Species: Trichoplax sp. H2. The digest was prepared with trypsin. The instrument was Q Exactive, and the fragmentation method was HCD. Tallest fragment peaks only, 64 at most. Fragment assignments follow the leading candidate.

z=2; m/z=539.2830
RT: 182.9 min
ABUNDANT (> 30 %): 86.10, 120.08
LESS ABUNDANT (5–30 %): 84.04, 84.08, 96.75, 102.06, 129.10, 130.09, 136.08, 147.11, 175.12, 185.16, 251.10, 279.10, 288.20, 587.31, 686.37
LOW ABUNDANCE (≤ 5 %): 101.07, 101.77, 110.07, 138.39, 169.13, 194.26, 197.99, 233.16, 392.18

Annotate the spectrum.
Imm-L/I 86.10
Imm-Y 136.08
y1 175.12
a2 251.10
b2 279.10
y2 288.20
b3 392.18
y5 587.31

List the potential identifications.
DYIVPSDLR
ID confidence: 0.99
Next best: nothing close

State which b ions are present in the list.
b2 and b3.

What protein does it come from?
EF-hand domain-containing protein 1 (TRIADDRAFT_38534, B3SDH5, Trichoplax adhaerens), residues 318 to 326.

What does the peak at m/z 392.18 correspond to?
The m/z 392.18 peak is b3, meaning the first 3 residues (DYI), charge 1+.